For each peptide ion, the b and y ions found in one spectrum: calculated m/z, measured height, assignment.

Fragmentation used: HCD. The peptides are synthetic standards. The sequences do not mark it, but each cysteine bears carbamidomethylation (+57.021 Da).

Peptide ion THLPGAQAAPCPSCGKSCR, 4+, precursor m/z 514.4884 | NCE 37
175.119   11 "y1"
239.114   21 "b2"
289.158   10 "b6 2+"
352.198   31 "b3"
353.188   18 "b7 2+"
384.168   3 "y6 2+"
388.706   7 "b8 2+"
403.504   13 "y10 3+"
422.182   9 "y3"
427.684   6 "y7 2+"
476.210   46 "y8 2+"
506.272   21 "b5"
550.277   3 "y4"
556.226   32 "y9 2+"
577.309   29 "b6"
604.752   33 "y10 2+"
607.298   16 "y5"
640.271   2 "y11 2+"
705.368   23 "b7"
767.329   11 "y6"
776.405   11 "b8"
854.361   13 "y7"
951.414   100 "y8"
1111.444   3 "y9"

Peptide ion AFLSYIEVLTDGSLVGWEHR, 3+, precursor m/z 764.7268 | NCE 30
175.119   19 "y1"
219.113   100 "b2"
312.178   27 "y2"
332.197   20 "b3"
392.198   2 "y6 2+"
419.229   9 "b4"
441.220   21 "y3"
492.257   2 "y8 2+"
520.767   7 "y9 2+"
578.281   2 "y10 2+"
582.292   7 "b5"
627.300   16 "y4"
628.805   18 "y11 2+"
684.321   91 "y5"
734.881   18 "y13 2+"
783.390   46 "y6"
799.402   32 "y14 2+"
855.944   26 "y15 2+"
896.474   20 "y7"
937.476   17 "y16 2+"
980.992   28 "y17 2+"
983.506   11 "y8"
1037.534   16 "y18 2+"
1040.527   59 "y9"
1155.554   38 "y10"
1256.602   52 "y11"
1369.686   42 "y12"
1468.754   8 "y13"
1597.797   5 "y14"

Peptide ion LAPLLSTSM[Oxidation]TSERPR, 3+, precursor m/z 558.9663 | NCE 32
175.119   1 "y1"
185.128   6 "b2"
272.172   3 "y2"
282.181   3 "b3"
395.265   1 "b4"
428.273   3 "y3"
490.235   4 "y8 2+"
508.349   1 "b5"
540.759   8 "y9 2+"
584.275   50 "y10 2+"
640.817   100 "y11 2+"
697.359   39 "y12 2+"
702.364   1 "b13 2+"
745.885   37 "y13 2+"
781.404   4 "y14 2+"

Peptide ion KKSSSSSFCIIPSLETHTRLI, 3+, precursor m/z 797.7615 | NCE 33
129.102   22 "b2 2+"
132.102   1 "y1"
245.186   2 "y2"
257.197   3 "b2"
370.724   3 "y6 2+"
401.287   3 "y3"
491.788   3 "y8 2+"
500.232   19 "b9 2+"
502.335   7 "y4"
518.293   4 "b5"
535.304   4 "y9 2+"
556.774   11 "b10 2+"
583.830   23 "y10 2+"
605.325   3 "b6"
613.316   4 "b11 2+"
639.394   7 "y5"
640.372   3 "y11 2+"
692.357   5 "b7"
740.441   14 "y6"
839.426   8 "b8"
869.484   12 "y7"
982.568   6 "y8"
999.456   13 "b9"
1069.600   10 "y9"
1112.541   18 "b10"
1166.653   100 "y10"
1225.625   9 "b11"
1279.737   4 "y11"

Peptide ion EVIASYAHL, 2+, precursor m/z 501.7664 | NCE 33
132.102   54 "y1"
229.118   42 "b2"
269.161   91 "y2"
340.198   27 "y3"
342.202   4 "b3"
413.239   13 "b4"
503.261   20 "y4"
590.293   68 "y5"
661.330   100 "y6"
774.414   45 "y7"

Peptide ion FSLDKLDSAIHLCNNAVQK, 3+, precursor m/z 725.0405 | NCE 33
147.113   71 "y1"
235.108   89 "b2"
275.171   86 "y2"
374.240   25 "y3"
445.277   16 "y4"
463.219   46 "b4"
542.272   75 "y9 2+"
591.314   22 "b5"
598.814   14 "y10 2+"
614.322   34 "b11 2+"
634.332   13 "y11 2+"
670.864   15 "b12 2+"
673.363   29 "y6"
677.848   29 "y12 2+"
704.398   31 "b6"
735.362   51 "y13 2+"
750.879   16 "b13 2+"
791.904   69 "y14 2+"
807.901   34 "b14 2+"
819.425   31 "b7"
833.393   95 "y7"
855.951   64 "y15 2+"
864.922   80 "b15 2+"
900.441   100 "b16 2+"
906.457   23 "b8"
913.465   77 "y16 2+"
946.477   84 "y8"
949.975   34 "b17 2+"
970.007   22 "y17 2+"
977.494   35 "b9"
1013.523   25 "y18 2+"
1014.004   17 "b18 2+"
1083.536   60 "y9"
1090.578   49 "b10"
1196.620   13 "y10"
1227.637   15 "b11"

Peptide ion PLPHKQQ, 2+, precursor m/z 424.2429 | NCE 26
147.076   8 "y1"
211.144   42 "b2"
270.648   5 "y4 2+"
319.174   89 "y5 2+"
403.230   16 "y3"
540.289   4 "y4"
637.342   100 "y5"
750.426   3 "y6"

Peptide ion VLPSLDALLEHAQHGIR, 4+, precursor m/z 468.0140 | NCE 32
175.119   18 "y1"
213.160   47 "b2"
241.645   5 "y4 2+"
273.484   7 "y7 3+"
288.203   6 "y2"
341.193   7 "y6 2+"
345.224   32 "y3"
354.193   6 "y9 3+"
391.888   4 "y10 3+"
409.723   74 "y7 2+"
415.567   2 "y11 3+"
453.909   2 "y12 3+"
474.244   39 "y8 2+"
482.283   33 "y4"
491.604   3 "y13 3+"
520.615   4 "y14 3+"
530.786   75 "y9 2+"
552.965   52 "y15 3+"
587.328   36 "y10 2+"
610.342   35 "y5"
622.847   57 "y11 2+"
680.360   100 "y12 2+"
681.379   86 "y6"
696.393   1 "b7"
736.902   56 "y13 2+"
780.418   89 "y14 2+"
818.438   44 "y7"
828.944   1 "y15 2+"
947.481   36 "y8"
1060.565   23 "y9"
1173.649   6 "y10"
1244.686   1 "y11"
1359.713   3 "y12"

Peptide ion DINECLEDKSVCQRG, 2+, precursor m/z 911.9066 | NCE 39
229.118   57 "b2"
232.140   11 "y2"
343.161   40 "b3"
360.199   26 "y3"
472.204   27 "b4"
520.230   50 "y4"
619.298   34 "y5"
676.308   15 "y11 2+"
706.330   87 "y6"
834.425   100 "y7"
949.452   53 "y8"
1078.495   66 "y9"
1191.579   37 "y10"
1351.609   23 "y11"

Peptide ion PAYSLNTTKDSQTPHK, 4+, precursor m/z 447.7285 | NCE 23
147.113   16 "y1"
169.097   42 "b2"
191.116   14 "y3 2+"
241.640   4 "y4 2+"
284.172   12 "y2"
332.160   15 "b3"
347.849   9 "y9 3+"
349.185   38 "y6 2+"
381.224   79 "y3"
381.532   11 "y10 3+"
406.698   12 "y7 2+"
419.193   62 "b4"
419.546   27 "y11 3+"
457.241   7 "y12 3+"
470.746   27 "y8 2+"
482.272   20 "y4"
486.251   15 "y13 3+"
521.270   58 "y9 2+"
532.277   30 "b5"
540.606   87 "y14 3+"
546.272   29 "b10 2+"
547.934   21 "b15 3+"
564.285   30 "y15 3+"
571.794   100 "y10 2+"
589.788   13 "b11 2+"
628.815   61 "y11 2+"
646.320   13 "b6"
653.817   13 "b12 2+"
685.357   16 "y12 2+"
728.873   46 "y13 2+"
810.405   4 "y14 2+"
812.390   7 "y7"

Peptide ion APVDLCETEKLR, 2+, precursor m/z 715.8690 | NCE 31
169.097   50 "b2"
175.119   14 "y1"
268.166   12 "b3"
288.203   7 "y2"
383.193   36 "b4"
416.298   13 "y3"
496.277   10 "b5"
524.776   11 "y8 2+"
545.341   7 "y4"
582.290   27 "y9 2+"
631.824   16 "y10 2+"
646.388   20 "y5"
656.307   3 "b6"
680.350   100 "y11 2+"
775.431   24 "y6"
785.350   2 "b7"
886.398   1 "b8"
935.461   64 "y7"
1015.440   2 "b9"
1048.546   36 "y8"
1143.535   1 "b10"
1163.573   65 "y9"
1256.619   3 "b11"
1262.641   33 "y10"
1359.694   3 "y11"

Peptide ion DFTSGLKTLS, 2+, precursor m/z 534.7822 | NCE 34
106.050   58 "y1"
219.134   18 "y2"
263.103   100 "b2"
320.182   3 "y3"
353.211   4 "y7 2+"
364.150   30 "b3"
403.735   5 "y8 2+"
425.719   2 "b8 2+"
448.277   37 "y4"
508.204   4 "b5"
561.361   12 "y5"
618.382   44 "y6"
621.288   10 "b6"
705.414   61 "y7"
749.383   5 "b7"
806.462   63 "y8"
850.430   39 "b8"
963.515   7 "b9"

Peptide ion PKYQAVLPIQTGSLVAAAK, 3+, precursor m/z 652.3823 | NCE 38
147.113   28 "y1"
218.150   38 "y2"
226.155   43 "b2"
289.187   45 "y3"
344.195   5 "b6 2+"
360.224   82 "y4"
389.218   22 "b3"
449.263   6 "b8 2+"
459.293   41 "y5"
517.277   7 "b4"
588.314   35 "b5"
659.409   34 "y7"
687.382   57 "b6"
716.430   64 "y8"
798.461   18 "b15 2+"
800.466   100 "b7"
817.478   74 "y9"
897.519   7 "b8"
945.536   28 "y10"
1010.603   18 "b9"
1058.620   6 "y11"
1155.673   6 "y12"